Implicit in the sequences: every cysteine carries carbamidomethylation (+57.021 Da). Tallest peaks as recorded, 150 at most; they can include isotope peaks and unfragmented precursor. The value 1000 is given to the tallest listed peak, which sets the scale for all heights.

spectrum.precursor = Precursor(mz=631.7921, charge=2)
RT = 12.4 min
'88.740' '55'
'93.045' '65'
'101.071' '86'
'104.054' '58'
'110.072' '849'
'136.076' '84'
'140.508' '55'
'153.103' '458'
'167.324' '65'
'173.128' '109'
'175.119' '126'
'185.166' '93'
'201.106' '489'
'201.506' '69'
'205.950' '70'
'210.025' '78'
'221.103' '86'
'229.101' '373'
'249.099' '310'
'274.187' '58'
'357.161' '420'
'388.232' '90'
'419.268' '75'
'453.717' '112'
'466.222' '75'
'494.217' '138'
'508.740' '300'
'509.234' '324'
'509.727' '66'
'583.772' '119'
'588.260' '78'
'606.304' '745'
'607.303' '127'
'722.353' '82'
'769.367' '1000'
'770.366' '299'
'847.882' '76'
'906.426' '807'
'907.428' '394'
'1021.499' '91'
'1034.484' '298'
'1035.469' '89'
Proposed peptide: PMQHYSMGGVR
Probability correct: 99%
Lower-ranked matches: none in contention
Mods: none; Theoretical neutral mass: 1261.5696 Da; Error: +0.0 ppm; Share of listed intensity explained: 77%; Bonds covered: 7 of 10; Precursor neutral mass: 1261.570 Da; Order taken from the database: P1-M2, S6-M7
Peak labels:
ion	m/z
y7	769.367
H immonium	110.072
y8	906.426
y6	606.304
a2	201.106
b3	357.161
y8 isotope	907.428
b2	229.101
y9-NH3++	509.234
y9-H2O++	508.740
y7 isotope	770.366
y9	1034.484
b4	494.217
y6 isotope	607.303
y1	175.119
y8++	453.717
y4	388.232
Q immonium	101.071
Y immonium	136.076
a4	466.222
M immonium	104.054
y2	274.187

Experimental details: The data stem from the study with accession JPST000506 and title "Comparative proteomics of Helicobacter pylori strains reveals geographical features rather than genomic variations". Sample conditions: organism: Helicobacter pylori. The enzyme used for digestion was trypsin.